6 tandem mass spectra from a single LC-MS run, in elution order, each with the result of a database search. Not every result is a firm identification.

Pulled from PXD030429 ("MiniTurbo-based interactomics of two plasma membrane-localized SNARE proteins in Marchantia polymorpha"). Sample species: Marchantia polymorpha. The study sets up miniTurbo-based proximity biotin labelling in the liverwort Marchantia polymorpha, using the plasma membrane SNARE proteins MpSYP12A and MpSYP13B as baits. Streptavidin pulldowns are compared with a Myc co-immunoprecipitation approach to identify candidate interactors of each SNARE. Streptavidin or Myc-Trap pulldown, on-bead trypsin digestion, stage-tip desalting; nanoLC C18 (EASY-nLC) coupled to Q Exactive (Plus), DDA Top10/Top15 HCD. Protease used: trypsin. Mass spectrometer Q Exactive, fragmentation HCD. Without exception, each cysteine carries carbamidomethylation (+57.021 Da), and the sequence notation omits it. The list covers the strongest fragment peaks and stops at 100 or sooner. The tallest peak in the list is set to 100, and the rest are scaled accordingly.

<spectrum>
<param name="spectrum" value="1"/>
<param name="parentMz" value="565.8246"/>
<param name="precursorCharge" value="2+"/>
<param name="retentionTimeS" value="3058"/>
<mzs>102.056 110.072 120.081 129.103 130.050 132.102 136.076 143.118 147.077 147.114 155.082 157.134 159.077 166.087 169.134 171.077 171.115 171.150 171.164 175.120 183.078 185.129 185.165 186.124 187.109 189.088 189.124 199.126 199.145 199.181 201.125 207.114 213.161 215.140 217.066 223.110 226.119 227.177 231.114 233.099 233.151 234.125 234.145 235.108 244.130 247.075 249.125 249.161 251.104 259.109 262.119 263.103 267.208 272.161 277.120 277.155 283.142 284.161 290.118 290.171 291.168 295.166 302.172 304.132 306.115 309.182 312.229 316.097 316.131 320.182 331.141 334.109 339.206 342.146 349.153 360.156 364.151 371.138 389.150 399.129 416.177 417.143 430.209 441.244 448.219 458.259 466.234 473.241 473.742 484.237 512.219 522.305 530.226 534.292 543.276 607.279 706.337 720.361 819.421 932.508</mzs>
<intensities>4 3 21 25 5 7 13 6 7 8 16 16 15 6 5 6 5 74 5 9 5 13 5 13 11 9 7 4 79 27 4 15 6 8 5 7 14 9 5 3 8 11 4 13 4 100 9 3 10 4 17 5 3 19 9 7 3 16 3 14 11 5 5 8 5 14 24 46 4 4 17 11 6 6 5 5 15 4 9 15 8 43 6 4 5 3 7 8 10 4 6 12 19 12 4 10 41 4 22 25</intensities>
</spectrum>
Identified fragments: 171.150: a2; 199.145: b2; 226.119: internal-SGV-H2O; 234.145: y2; 244.130: internal-SGV; 291.168: y3; 312.229: b3; 534.292: y6; 706.337: y8; 819.421: y9; 932.508: y10
Call: VVLIGDSGVGKS
Confidence in the match: confident
Competing matches: none in contention
Monoisotopic mass: 1129.6343 Da
Error: +0.3 ppm
Share of listed intensity explained: 25%
Precursor neutral mass: 1129.635 Da
Cleavage: one end was not made by the enzyme
Order not fixed by the main ion series: G5-D6, S7-V9, K11-S12

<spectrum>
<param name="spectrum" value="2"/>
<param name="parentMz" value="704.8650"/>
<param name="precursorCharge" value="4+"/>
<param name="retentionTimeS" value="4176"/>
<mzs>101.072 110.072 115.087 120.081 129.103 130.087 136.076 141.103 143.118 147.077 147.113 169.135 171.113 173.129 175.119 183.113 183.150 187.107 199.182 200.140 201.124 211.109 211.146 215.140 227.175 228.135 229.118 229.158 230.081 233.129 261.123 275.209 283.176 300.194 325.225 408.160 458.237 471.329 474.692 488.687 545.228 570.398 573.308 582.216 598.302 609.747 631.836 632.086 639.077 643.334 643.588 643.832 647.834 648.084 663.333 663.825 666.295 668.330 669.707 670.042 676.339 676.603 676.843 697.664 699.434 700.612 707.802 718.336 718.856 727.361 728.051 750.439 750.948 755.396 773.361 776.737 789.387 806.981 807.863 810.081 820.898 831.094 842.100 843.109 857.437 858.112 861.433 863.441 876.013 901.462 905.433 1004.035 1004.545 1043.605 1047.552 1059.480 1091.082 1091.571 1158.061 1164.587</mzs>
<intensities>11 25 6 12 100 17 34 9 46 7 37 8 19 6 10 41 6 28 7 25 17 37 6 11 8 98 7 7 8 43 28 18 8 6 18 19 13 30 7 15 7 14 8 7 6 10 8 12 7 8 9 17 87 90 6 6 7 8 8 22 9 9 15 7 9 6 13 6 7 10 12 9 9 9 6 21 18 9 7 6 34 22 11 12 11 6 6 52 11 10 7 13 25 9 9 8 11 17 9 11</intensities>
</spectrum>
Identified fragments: 110.072: imm. H; 129.103: y1-H2O; 130.087: y1-NH3; 136.076: imm. Y; 147.113: y1; 200.140: a2; 211.109: b2-NH3; 228.135: b2; 275.209: y2; 325.225: internal-PVK; 408.160: internal-PYM(+15.99); 471.329: y4; 570.398: y5; 647.834: y22^4+; 648.084: y22^4+ M+1; 669.707: y17^3+; 670.042: y17^3+ M+1; 699.434: y6; 750.439: y13^2+; 776.737: y20^3+; 806.981: y14^2+; 831.094: y21^3+; 863.441: y22^3+; 901.462: y23^3+; 1043.605: y9; 1091.082: y19^2+; 1164.587: y20^2+
Call: INPYM(+15.99)SSPCHIELTLSEKEVPVKK at M+1
Confidence in the match: confident
Competing matches: none in contention
Monoisotopic mass: 2814.4296 Da
Share of listed intensity explained: 50%
Protein: Uncharacterized protein (AXG93_2018s1220, A0A176WFA4)
Protein positions: 137-160
Organism: Marchantia polymorpha
Precursor neutral mass: 2815.431 Da (M+1 peak)
Order not fixed by the main ion series: P8-H10, E12-L15, S16-K18, P21-V22

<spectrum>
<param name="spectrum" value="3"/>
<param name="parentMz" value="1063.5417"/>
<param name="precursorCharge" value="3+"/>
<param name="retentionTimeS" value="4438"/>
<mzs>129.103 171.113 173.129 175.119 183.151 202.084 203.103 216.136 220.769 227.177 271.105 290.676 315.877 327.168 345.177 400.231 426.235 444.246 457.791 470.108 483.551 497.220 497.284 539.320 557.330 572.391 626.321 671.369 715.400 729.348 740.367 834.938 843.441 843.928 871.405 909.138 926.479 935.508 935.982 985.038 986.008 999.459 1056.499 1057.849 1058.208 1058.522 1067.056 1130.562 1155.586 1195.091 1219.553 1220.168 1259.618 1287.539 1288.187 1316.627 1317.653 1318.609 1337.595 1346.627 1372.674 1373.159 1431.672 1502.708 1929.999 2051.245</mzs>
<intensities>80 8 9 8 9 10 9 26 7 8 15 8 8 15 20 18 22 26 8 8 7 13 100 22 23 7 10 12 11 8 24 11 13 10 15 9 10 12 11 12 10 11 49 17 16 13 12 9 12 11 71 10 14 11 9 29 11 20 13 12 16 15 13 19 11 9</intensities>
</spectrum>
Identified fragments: 171.113: internal-VA; 175.119: y1; 216.136: internal-SK; 327.168: b3-H2O; 345.177: b3; 400.231: y4; 426.235: b4-H2O; 444.246: b4; 497.284: y5; 539.320: b5-H2O; 557.330: b5; 626.321: y6; 671.369: b6; 740.367: y7; 834.938: b15-NH3^2+; 843.441: b15^2+; 871.405: y8; 926.479: b17-H2O^2+; 935.508: b17^2+; 985.038: b18^2+; 999.459: y9; 1056.499: y10; 1130.562: y21^2+; 1155.586: b10; 1219.553: y11; 1318.609: y12; 1372.674: y25^2+
Call: ESKVINEQNISESKVALVYGQMNEPPGAR at M+1
Confidence in the match: leaning
Competing matches: ESKVINEQ(+0.98)NISESKVALVYGQMNEPPGAR, doubtful; ESKVINEQN(+0.98)ISESKVALVYGQMNEPPGAR, doubtful
The extra dalton could be deamidation or an isotope peak.
Protein: ATP synthase subunit beta, chloroplastic (atpB, P06284)
Protein positions: 216-244
Organism: Marchantia polymorpha
Precursor neutral mass: 3187.603 Da (M+1 peak)

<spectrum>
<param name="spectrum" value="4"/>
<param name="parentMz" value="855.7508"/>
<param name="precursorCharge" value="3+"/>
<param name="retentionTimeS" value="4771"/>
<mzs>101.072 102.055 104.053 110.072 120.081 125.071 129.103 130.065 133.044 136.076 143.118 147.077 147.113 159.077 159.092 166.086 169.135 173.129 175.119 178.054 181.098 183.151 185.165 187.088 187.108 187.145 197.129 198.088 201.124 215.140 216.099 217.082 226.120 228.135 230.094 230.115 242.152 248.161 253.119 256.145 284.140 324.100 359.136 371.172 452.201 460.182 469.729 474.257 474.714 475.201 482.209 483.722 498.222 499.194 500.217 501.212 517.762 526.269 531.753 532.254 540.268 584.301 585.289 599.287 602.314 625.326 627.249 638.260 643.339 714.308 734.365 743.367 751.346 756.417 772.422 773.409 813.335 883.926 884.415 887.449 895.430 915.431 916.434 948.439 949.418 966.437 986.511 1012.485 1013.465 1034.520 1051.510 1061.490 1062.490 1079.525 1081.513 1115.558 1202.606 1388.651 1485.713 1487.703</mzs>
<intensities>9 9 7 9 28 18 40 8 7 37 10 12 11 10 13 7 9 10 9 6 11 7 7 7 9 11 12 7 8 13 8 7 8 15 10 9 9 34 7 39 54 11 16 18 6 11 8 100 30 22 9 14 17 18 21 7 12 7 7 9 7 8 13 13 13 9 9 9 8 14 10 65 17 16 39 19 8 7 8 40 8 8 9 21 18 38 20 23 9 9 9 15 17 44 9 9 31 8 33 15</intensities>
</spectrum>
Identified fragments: 101.072: imm. Q; 102.055: imm. E; 129.103: y1-H2O; 133.044: imm. C(cam); 136.076: imm. Y; 147.113: y1; 159.092: imm. W; 187.145: internal-TI-CO; 197.129: internal-TI-H2O; 198.088: internal-NT-H2O; 215.140: internal-TI; 216.099: internal-NT; 217.082: internal-SE; 226.120: internal-QP; 228.135: internal-IN; 242.152: internal-LQ; 248.161: y2; 256.145: internal-PW-CO; 284.140: internal-PW; 324.100: b2; 371.172: internal-PWS; 452.201: b3; 474.257: y4; 474.714: b8-H2O^2+; 475.201: internal-CKGE; 483.722: b8^2+; 500.217: internal-PWSE; 531.753: b9-NH3^2+; 532.254: b9-NH3^2+ M+1; 540.268: b9^2+; 584.301: y5-H2O; 585.289: y5-NH3; 599.287: internal-PWSEV; 602.314: y5; 638.260: b5; 714.308: internal-PWSEVD; 734.365: y13-H2O^2+; 743.367: y13^2+; 751.346: b6; 772.422: y7; 887.449: y8; 948.439: b8-H2O; 949.418: b8-NH3; 966.437: b8; 986.511: y9; 1062.490: b9-NH3; 1079.525: b9; 1115.558: y10; 1202.606: y11; 1485.713: y13
Call: YCKGEINTIPWSEVDGLQPETK at M+1
Confidence in the match: confident
Competing matches: none in contention
Monoisotopic mass: 2563.2265 Da
Share of listed intensity explained: 67%
Protein: methylenetetrahydrofolate reductase (NADH) (AXG93_544s1010, A0A176VGK9)
Protein positions: 401-422
Organism: Marchantia polymorpha
Precursor neutral mass: 2564.231 Da (M+1 peak)
Order not fixed by the main ion series: Y1-C2, G4-E5, N7-T8, P10-W11, G16-L17, P19-E20

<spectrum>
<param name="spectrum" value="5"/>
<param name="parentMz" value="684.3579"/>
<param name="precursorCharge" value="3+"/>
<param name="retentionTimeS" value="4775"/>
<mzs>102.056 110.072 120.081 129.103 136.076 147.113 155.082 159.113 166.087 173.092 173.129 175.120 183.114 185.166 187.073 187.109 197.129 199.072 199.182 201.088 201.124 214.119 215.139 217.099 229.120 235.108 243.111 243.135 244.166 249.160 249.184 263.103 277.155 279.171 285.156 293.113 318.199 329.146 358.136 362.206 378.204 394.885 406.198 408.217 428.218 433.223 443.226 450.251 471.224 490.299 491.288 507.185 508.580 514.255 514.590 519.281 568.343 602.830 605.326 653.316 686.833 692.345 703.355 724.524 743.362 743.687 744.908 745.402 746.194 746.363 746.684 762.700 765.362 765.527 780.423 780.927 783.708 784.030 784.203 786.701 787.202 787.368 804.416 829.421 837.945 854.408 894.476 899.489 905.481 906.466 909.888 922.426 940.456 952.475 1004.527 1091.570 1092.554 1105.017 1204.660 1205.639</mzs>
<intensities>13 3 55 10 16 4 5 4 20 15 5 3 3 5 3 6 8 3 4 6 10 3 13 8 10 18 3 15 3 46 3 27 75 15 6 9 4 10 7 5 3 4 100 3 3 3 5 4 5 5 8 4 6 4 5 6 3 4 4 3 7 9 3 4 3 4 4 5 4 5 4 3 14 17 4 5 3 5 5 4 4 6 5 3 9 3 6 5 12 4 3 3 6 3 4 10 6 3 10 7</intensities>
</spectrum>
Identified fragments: 120.081: imm. F; 129.103: y1-H2O; 147.113: y1; 173.092: y4-NH3^2+; 187.109: y2-NH3; 235.108: a2; 243.111: internal-ANG; 263.103: b2; 285.156: internal-NGI; 358.136: internal-DANG; 362.206: y4; 443.226: internal-AQDK; 490.299: y5; 602.830: y12^2+; 605.326: y6; 744.908: y15^2+; 780.423: y16^2+; 780.927: y16^2+ M+1; 804.416: y8; 829.421: y17-NH3^2+; 837.945: y17^2+; 894.476: y18^2+; 905.481: y9; 952.475: b19^2+; 1004.527: y10; 1091.570: y11; 1204.660: y12
Call: FDIDANGILSVTAQDKGTGK at M+1
Confidence in the match: confident
Competing matches: none in contention
Monoisotopic mass: 2049.0378 Da
Share of listed intensity explained: 28%
Precursor neutral mass: 2050.052 Da (M+1 peak)
Order not fixed by the main ion series: F1-D2, N6-I8, A13-Q14, G17-G19

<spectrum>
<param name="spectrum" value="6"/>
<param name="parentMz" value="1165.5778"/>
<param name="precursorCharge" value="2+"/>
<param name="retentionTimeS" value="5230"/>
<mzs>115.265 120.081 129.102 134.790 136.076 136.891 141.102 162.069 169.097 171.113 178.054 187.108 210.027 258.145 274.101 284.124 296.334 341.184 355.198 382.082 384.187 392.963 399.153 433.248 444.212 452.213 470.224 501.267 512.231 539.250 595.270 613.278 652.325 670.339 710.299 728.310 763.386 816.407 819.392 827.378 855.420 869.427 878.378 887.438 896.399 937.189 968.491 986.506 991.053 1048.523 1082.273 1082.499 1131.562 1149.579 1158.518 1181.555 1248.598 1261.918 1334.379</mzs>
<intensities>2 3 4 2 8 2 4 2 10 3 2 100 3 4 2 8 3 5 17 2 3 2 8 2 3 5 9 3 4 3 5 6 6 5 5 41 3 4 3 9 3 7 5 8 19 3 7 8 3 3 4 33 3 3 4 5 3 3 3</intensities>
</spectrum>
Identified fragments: 136.076: imm. Y; 169.097: y2-H2O; 171.113: internal-AV; 187.108: y2; 258.145: y3; 274.101: b3; 284.124: internal-PAD; 355.198: y4; 399.153: internal-PADD; 452.213: y5-H2O; 470.224: y5; 512.231: internal-PADDL; 613.278: internal-PADDLT; 670.339: b7-H2O; 816.407: b8; 869.427: b9-H2O; 887.438: b9; 896.399: y9-H2O; 968.491: b10-H2O; 986.506: b10; 1082.499: y11; 1131.562: b11-H2O; 1149.579: b11; 1181.555: y12
Call: EGSITSIQAVYVPADDLTDPAPA
Confidence in the match: fairly confident
Competing matches: none in contention
Monoisotopic mass: 2329.1325 Da
Error: +3.7 ppm
Share of listed intensity explained: 65%
Protein: ATP synthase subunit beta, chloroplastic (atpB, P06284)
Protein positions: 316-338
Organism: Marchantia polymorpha
Precursor neutral mass: 2329.141 Da
Cleavage: one end was not made by the enzyme
Order not fixed by the main ion series: E1-S3, I4-Q8, P13-T18, P22-A23